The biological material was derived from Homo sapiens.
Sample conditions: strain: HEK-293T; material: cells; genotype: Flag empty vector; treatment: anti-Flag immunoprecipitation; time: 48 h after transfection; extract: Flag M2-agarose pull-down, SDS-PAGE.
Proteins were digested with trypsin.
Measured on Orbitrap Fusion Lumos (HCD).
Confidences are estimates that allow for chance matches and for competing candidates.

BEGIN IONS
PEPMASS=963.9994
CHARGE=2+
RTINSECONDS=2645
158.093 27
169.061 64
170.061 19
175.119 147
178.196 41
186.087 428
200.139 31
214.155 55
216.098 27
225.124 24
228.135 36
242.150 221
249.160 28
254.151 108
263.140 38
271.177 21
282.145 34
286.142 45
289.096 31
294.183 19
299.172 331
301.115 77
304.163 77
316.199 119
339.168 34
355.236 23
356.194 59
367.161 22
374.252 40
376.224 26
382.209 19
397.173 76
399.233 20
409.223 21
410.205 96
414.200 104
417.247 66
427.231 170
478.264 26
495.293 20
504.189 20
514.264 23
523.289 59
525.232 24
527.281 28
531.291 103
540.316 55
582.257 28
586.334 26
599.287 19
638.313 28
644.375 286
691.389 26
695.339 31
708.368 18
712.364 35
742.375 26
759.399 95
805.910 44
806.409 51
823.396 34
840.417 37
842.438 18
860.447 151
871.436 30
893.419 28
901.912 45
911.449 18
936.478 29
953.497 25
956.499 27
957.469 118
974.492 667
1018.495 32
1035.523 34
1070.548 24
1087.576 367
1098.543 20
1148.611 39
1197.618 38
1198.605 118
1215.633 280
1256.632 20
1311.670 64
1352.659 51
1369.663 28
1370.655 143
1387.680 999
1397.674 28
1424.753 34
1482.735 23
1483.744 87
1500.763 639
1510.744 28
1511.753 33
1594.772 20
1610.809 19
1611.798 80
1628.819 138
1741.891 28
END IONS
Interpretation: ANLQID[Carbamidomethyl]QINTDLNLER
Probability: 90%
Modified residues: carbamidomethylation on D6
Formula: C80H135N25O30
Calculated mass: 1925.9807 Da
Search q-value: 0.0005
Protein match: Myosin-9 (MYH9, P35579)
Organism: Homo sapiens
Measured neutral mass: 1925.984 Da
Residues whose order the peaks leave open: A1-N2
Fragment annotation: {"158.093": "a2", "169.061": "b2-17", "175.119": "y1", "186.087": "b2", "200.139": "int(NL-28)", "214.155": "int(LQ-28)", "216.098": "int(NT)", "228.135": "int(NL)", "242.150": "int(LQ)", "271.177": "a3", "282.145": "b3-17", "286.142": "int(ID[Carbamidomethyl])", "299.172": "b3", "301.115": "int(D[Carbamidomethyl]Q)", "304.163": "y2", "355.236": "int(LQI)", "356.194": "int(NLQ)", "399.233": "y3-18", "409.223": "b4-18", "410.205": "b4-17", "414.200": "int(QID[Carbamidomethyl])", "417.247": "y3", "427.231": "b4", "514.264": "y4-17", "523.289": "b5-17", "527.281": "int(LQID[Carbamidomethyl])", "531.291": "y4", "540.316": "b5", "644.375": "y5", "695.339": "b6-17", "712.364": "b6", "742.375": "y6-17", "759.399": "y6", "805.910": "y13-18^2+", "806.409": "y13-17^2+", "823.396": "b7-17", "840.417": "b7", "842.438": "y7-18", "860.447": "y7", "936.478": "b8-17", "953.497": "b8", "957.469": "y8-17", "974.492": "y8", "1070.548": "y9-17", "1087.576": "y9", "1197.618": "y10-18", "1198.605": "y10-17", "1215.633": "y10", "1369.663": "y11-18", "1370.655": "y11-17", "1387.680": "y11", "1483.744": "y12-17", "1500.763": "y12", "1510.744": "b13", "1511.753": "b13 iso1", "1610.809": "y13-18", "1611.798": "y13-17", "1628.819": "y13", "1741.891": "y14"}